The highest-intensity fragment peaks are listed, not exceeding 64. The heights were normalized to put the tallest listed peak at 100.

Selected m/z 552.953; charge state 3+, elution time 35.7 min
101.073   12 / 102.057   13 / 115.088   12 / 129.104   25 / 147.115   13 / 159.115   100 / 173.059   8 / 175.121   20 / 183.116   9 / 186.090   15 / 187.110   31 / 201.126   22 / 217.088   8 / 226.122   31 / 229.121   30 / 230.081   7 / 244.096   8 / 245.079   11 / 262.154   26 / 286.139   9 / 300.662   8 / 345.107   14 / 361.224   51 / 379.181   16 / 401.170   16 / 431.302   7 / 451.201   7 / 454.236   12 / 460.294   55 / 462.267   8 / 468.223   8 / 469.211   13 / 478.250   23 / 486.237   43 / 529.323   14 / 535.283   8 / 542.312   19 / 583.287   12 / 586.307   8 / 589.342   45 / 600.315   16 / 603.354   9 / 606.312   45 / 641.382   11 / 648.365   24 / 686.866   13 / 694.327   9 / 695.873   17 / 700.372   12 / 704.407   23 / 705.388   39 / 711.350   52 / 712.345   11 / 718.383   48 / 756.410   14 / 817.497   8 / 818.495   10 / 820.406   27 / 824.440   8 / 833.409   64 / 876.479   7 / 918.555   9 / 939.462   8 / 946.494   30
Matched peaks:
159.115: int VS-CO
833.409: y7
460.294: y4
711.350: b6
361.224: y3
718.383: y6
589.342: y5
486.237: b4
187.110: int VS
226.122: b2-NH3
229.121: int LD
946.494: y8
262.154: y2
201.126: int LD-CO
175.121: y1
469.211: b4-NH3
102.057: imm. E
101.073: imm. Q
583.287: b5
454.236: int PQLD
700.372: y6-H2O
245.079: int DE
694.327: b6-NH3
586.307: y10++
468.223: b4-H2O
824.440: b7
939.462: b8
244.096: int NE
Putative peptide: KNNEPQLDEEVVSR
How sure: 99%
Close rivals: none
Modified residues: none
Intensity explained: 60%
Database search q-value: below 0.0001
Order not shown by the fragments: K1-E4
Probably mixed in: GDLDVQVM(ox)GR (2+), giving b2 173.059, y3 379.181, b4 401.170, y4 478.250, y5 606.312, y7 820.406

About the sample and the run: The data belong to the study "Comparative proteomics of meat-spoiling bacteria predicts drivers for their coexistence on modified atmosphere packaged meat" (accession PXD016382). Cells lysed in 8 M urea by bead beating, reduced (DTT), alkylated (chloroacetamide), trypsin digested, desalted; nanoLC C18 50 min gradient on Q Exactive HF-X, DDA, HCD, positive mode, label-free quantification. The sample: material: bacterial cells; medium: meat simulation medium; time: exponential growth phase. The proteins had been digested by trypsin. Instrument = Q Exactive HF-X; fragmentation = HCD.